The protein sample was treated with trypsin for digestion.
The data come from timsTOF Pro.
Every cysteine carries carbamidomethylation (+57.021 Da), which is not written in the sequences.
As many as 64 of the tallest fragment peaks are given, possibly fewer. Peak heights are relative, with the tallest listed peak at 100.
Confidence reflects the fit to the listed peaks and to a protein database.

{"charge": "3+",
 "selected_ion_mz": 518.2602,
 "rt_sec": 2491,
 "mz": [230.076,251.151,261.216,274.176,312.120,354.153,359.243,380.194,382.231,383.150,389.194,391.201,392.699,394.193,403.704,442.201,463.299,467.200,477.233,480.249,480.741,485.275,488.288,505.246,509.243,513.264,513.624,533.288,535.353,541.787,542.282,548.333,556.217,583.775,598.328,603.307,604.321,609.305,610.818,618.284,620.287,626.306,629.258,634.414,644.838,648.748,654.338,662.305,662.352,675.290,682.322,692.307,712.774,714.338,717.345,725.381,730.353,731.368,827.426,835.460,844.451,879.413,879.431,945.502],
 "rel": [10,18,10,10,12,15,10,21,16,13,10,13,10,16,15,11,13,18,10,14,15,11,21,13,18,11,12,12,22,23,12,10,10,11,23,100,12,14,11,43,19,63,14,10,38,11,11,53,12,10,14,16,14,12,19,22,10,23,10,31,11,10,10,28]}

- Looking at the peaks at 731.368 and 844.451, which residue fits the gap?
  The observed gap, 113.083, agrees with the residue mass of leucine or isoleucine (L/I), 113.084.

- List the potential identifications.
  DNQIHTLQDEIAR (confidence 0.99)

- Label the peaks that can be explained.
  b2	230.076
y3	359.243
y4	488.288
y9^2	541.787
y10^2	598.328
y5	603.307
y11^2	662.352
b6-NH3	692.307
y6-NH3	714.338
y6	731.368
y7-NH3	827.426
y7	844.451
y8	945.502

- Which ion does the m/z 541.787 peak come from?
  m/z 541.787 corresponds to y9^2, i.e. the last 9 residues (HTLQDEIAR), charge 2+.

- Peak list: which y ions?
  y3, y4, y5, y6, y7, y8, y9, y10 and y11.